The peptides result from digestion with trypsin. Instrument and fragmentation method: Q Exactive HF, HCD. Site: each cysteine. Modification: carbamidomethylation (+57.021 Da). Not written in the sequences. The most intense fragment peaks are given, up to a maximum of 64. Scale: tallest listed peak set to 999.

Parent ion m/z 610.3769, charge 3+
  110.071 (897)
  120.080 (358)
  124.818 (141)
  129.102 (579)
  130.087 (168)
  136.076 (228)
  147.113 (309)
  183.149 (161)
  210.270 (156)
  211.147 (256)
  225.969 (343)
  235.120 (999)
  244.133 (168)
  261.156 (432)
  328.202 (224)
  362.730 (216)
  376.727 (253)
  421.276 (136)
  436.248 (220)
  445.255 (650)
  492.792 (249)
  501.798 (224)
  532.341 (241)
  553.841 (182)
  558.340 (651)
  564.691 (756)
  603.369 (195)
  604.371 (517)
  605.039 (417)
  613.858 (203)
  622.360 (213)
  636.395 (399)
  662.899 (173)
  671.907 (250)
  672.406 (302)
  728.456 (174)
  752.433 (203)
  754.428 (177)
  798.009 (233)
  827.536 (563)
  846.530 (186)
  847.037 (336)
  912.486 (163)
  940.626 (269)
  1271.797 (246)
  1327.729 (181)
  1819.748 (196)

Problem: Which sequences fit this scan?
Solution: HPPILPPHLLQVLLNK
How sure: very strong, 99%

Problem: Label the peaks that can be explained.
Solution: immonium H = 110.071, y1-H2O = 129.102, y1-NH3 = 130.087, y1 = 147.113, b2 = 235.120, y2-NH3 = 244.133, y2 = 261.156, b6++ = 328.202, b7++ = 376.727, b8-H2O++ = 436.248, b4 = 445.255, b9-H2O++ = 492.792, b9++ = 501.798, y14+++ = 532.341, b5 = 558.340, y15+++ = 564.691, precursor-H2O+++ = 604.371, b11-NH3++ = 613.858, b11++ = 622.360, y11++ = 636.395, b12-H2O++ = 662.899, b12++ = 671.907, b12++ 13C = 672.406, b13++ = 728.456, b7 = 752.433, y14++ = 798.009, y7 = 827.536, y15++ = 846.530, y15++ 13C = 847.037, y8 = 940.626, y11 = 1271.797